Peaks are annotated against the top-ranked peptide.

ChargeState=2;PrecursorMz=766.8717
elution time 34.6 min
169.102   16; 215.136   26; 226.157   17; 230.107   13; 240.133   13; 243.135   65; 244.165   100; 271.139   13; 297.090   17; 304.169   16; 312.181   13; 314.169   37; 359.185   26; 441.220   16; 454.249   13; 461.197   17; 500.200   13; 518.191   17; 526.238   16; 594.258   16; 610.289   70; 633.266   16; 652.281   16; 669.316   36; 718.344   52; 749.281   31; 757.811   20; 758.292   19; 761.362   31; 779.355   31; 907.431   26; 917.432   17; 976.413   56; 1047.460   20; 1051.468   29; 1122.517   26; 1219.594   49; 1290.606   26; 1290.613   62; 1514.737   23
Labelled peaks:
y2 +PK: 244.165
y7: 907.431
y9 +GS: 1051.468
y9^2: 526.238
y10 +A: 1122.517
y11 +P: 1219.594
y11^2: 610.289
y12 +A: 1290.613
b2 +LE: 243.135
b3 +A: 314.169
b9: 917.432
y6-18: 761.362
a2: 215.136
int. APA: 240.133
Proposed peptide: LEAPAGSQYAWDPK
How sure: confident
PTMs: none; Theoretical neutral mass: 1531.7307 Da; Mass error: -1.2 ppm; Explained intensity: 50%; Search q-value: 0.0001; Stretches of unproven order: L1-E2, G6-S7, Q8-Y9, A10-D12, P13-K14

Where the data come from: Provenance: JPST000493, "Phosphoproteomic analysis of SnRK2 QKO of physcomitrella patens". Phosphopeptide analysis by LC-MS/MS on a TripleTOF 5600; identification with Mascot and label-free quantification with Skyline. Experimental condition: organism: Physcomitrella patens. Digestion enzyme: trypsin. Mass spectrometer used: TripleTOF 5600.